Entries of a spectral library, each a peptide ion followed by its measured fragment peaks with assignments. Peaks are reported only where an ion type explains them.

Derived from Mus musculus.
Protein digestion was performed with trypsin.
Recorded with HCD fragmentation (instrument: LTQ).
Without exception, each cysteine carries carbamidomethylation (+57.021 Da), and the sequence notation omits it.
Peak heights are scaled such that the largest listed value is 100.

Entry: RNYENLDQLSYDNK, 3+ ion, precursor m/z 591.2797
Mz 677.299 | height 100 | assignment b5
Mz 626.277 | height 67 | assignment y5
Mz 905.409 | height 46 | assignment b7
Mz 563.256 | height 35 | assignment b4
Mz 261.155 | height 35 | assignment y2
Mz 739.361 | height 28 | assignment y6
Mz 1033.468 | height 28 | assignment b8
Mz 790.383 | height 21 | assignment b6
Mz 434.214 | height 20 | assignment b3
Mz 539.245 | height 18 | assignment y4
Mz 376.182 | height 18 | assignment y3
Mz 762.388 | height 17 | assignment a6
Mz 136.076 | height 16 | assignment immonium Y
Mz 850.393 | height 15 | assignment y7-NH3
Mz 244.092 | height 13 | assignment internal EN
Mz 982.447 | height 11 | assignment y8
Mz 223.107 | height 10 | assignment internal SY-CO
Mz 867.418 | height 9 | assignment y7
Mz 244.129 | height 9 | assignment y2-NH3
Mz 660.272 | height 8 | assignment b5-NH3
Mz 251.102 | height 7 | assignment internal SY
Mz 366.129 | height 7 | assignment internal SYD
Mz 229.118 | height 6 | assignment internal LD
Mz 535.261 | height 6 | assignment a4
Mz 649.305 | height 6 | assignment a5
Mz 147.113 | height 6 | assignment y1
Mz 888.384 | height 6 | assignment b7-NH3
Mz 406.219 | height 5 | assignment a3
Mz 271.151 | height 5 | assignment b2
Mz 226.082 | height 5 | assignment internal EN-H2O
Mz 183.113 | height 5 | assignment internal LS-H2O
Mz 282.132 | height 5 | assignment b4++
Mz 395.695 | height 4 | assignment b6++
Mz 201.123 | height 4 | assignment internal LS
Mz 228.134 | height 4 | assignment internal NL
Mz 444.695 | height 4 | assignment b7-NH3++
Mz 359.156 | height 4 | assignment y3-NH3
Mz 1016.443 | height 4 | assignment b8-NH3
Mz 453.208 | height 4 | assignment b7++
Mz 357.176 | height 4 | assignment internal ENL
Mz 425.207 | height 3 | assignment y7-H2O++
Mz 200.139 | height 3 | assignment internal NL-CO
Mz 173.128 | height 3 | assignment internal LS-CO
Mz 279.097 | height 3 | assignment internal YD
Mz 609.251 | height 3 | assignment y5-NH3
Mz 659.292 | height 3 | assignment b5-H2O
Mz 849.408 | height 3 | assignment y7-H2O
Mz 1005.475 | height 3 | assignment a8
Mz 339.151 | height 3 | assignment b5++
Mz 773.358 | height 3 | assignment b6-NH3
Mz 417.186 | height 3 | assignment b3-NH3
Mz 130.086 | height 3 | assignment y1-NH3
Mz 608.265 | height 3 | assignment y5-H2O
Mz 444.205 | height 3 | assignment b7-H2O++
Mz 343.161 | height 3 | assignment internal NLD
Mz 965.419 | height 2 | assignment y8-NH3
Mz 721.355 | height 2 | assignment y6-H2O
Mz 1015.457 | height 2 | assignment b8-H2O
Mz 480.172 | height 2 | assignment internal SYDN
Mz 573.779 | height 2 | assignment b9++
Mz 546.231 | height 2 | assignment b4-NH3
Mz 265.117 | height 2 | assignment internal YE-CO
Mz 243.144 | height 2 | assignment y2-H2O
Mz 1215.575 | height 2 | assignment b10-H2O
Mz 293.112 | height 2 | assignment internal YE
Mz 522.219 | height 2 | assignment y4-NH3
Certainty: 0.99

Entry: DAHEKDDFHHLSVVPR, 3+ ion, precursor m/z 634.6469
Mz 557.340 | height 100 | assignment y5
Mz 670.424 | height 99 | assignment y6
Mz 807.483 | height 55 | assignment y7
Mz 404.245 | height 49 | assignment y7++
Mz 324.130 | height 37 | assignment b3
Mz 1095.449 | height 23 | assignment b9
Mz 255.145 | height 23 | assignment y2-NH3
Mz 572.959 | height 20 | assignment y14+++ iso1
Mz 725.383 | height 19 | assignment y12++
Mz 811.320 | height 18 | assignment b7
Mz 789.903 | height 17 | assignment y13++
Mz 572.625 | height 17 | assignment y14+++
Mz 453.173 | height 16 | assignment b4
Mz 272.171 | height 16 | assignment y2
Mz 251.150 | height 16 | assignment internal HL
Mz 546.309 | height 15 | assignment y9++
Mz 306.119 | height 15 | assignment b3-H2O
Mz 285.135 | height 14 | assignment internal FH
Mz 616.757 | height 13 | assignment b10++
Mz 470.308 | height 12 | assignment y4
Mz 223.155 | height 12 | assignment internal HL-CO
Mz 175.119 | height 11 | assignment y1
Mz 267.108 | height 11 | assignment internal HE
Mz 472.774 | height 9 | assignment y8++
Mz 780.898 | height 9 | assignment y13-H2O++
Mz 673.299 | height 9 | assignment b11++
Mz 1067.455 | height 8 | assignment a9
Mz 371.240 | height 8 | assignment y3
Mz 661.335 | height 7 | assignment y11++
Mz 209.103 | height 7 | assignment internal AH
Mz 944.541 | height 7 | assignment y8
Mz 603.821 | height 7 | assignment y10++
Mz 958.391 | height 7 | assignment b8
Mz 395.239 | height 6 | assignment y7-H2O++
Mz 548.227 | height 6 | assignment b9++
Mz 596.304 | height 5 | assignment y15+++
Mz 696.293 | height 5 | assignment b6
Mz 159.076 | height 5 | assignment a2
Mz 425.178 | height 5 | assignment a4
Mz 422.193 | height 4 | assignment internal FHH
Mz 249.098 | height 4 | assignment internal HE-H2O
Mz 275.125 | height 4 | assignment internal HH
Mz 1078.437 | height 4 | assignment b9-H2O iso1
Mz 158.092 | height 3 | assignment y1-NH3
Mz 239.113 | height 3 | assignment internal HE-CO
Mz 1091.609 | height 3 | assignment y9
Mz 1077.439 | height 3 | assignment b9-H2O
Mz 338.145 | height 3 | assignment internal AHE
Mz 717.315 | height 3 | assignment b12++ iso1
Mz 628.642 | height 3 | assignment prec-H2O+++
Mz 707.808 | height 3 | assignment b12-H2O++
Mz 716.377 | height 3 | assignment y12-H2O++
Mz 716.813 | height 3 | assignment b12++
Mz 515.188 | height 3 | assignment internal DDFH
Mz 539.221 | height 2 | assignment b9-H2O++
Certainty: 0.99

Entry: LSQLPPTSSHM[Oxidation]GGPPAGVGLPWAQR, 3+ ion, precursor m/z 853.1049
Mz 1058.522 | height 100 | assignment y21++
Mz 1026.523 | height 93 | assignment y21-CH4SO++
Mz 329.181 | height 69 | assignment b3
Mz 311.171 | height 51 | assignment b3-H2O
Mz 657.345 | height 51 | assignment y5
Mz 827.451 | height 24 | assignment y7
Mz 983.541 | height 18 | assignment y9
Mz 1248.682 | height 18 | assignment y12
Mz 442.265 | height 17 | assignment b4
Mz 1010.496 | height 17 | assignment y20++ iso1
Mz 216.097 | height 15 | assignment internal SQ
Mz 624.844 | height 15 | assignment y12++
Mz 1362.732 | height 14 | assignment y14
Mz 1151.631 | height 12 | assignment y11
Mz 175.119 | height 12 | assignment y1
Mz 977.998 | height 11 | assignment y20-CH4SO++
Mz 214.155 | height 11 | assignment internal QL-CO
Mz 414.270 | height 10 | assignment a4
Mz 607.282 | height 9 | assignment internal PPTSSH
Mz 1009.992 | height 9 | assignment y20++
Mz 1049.515 | height 8 | assignment y21-H2O++
Mz 183.112 | height 7 | assignment b2-H2O
Mz 1115.566 | height 7 | assignment y22++ iso1
Mz 173.128 | height 6 | assignment a2
Mz 242.149 | height 6 | assignment internal QL
Mz 1445.758 | height 6 | assignment y15-CH4SO
Mz 640.319 | height 5 | assignment y5-NH3
Mz 1305.707 | height 5 | assignment y13
Mz 374.214 | height 5 | assignment y3
Mz 770.431 | height 5 | assignment y6
Mz 201.123 | height 5 | assignment b2
Mz 1054.576 | height 5 | assignment y10
Mz 1115.063 | height 4 | assignment y22++
Mz 1083.060 | height 4 | assignment y22-CH4SO++
Mz 424.254 | height 4 | assignment b4-H2O
Mz 824.419 | height 3 | assignment y16++ iso1
Mz 1509.761 | height 3 | assignment y15
Mz 183.149 | height 3 | assignment internal LP-CO
Mz 560.293 | height 3 | assignment y4
Mz 926.515 | height 3 | assignment y8
Mz 211.144 | height 3 | assignment internal LP
Mz 961.468 | height 3 | assignment y19++
Mz 426.235 | height 3 | assignment internal SQLP
Mz 303.177 | height 3 | assignment y2
Mz 823.916 | height 3 | assignment y16++
Mz 910.945 | height 2 | assignment y18++
Mz 470.222 | height 2 | assignment internal PPTSS
Mz 1001.484 | height 2 | assignment y20-NH3++
Mz 296.160 | height 2 | assignment internal PPT
Certainty: 0.99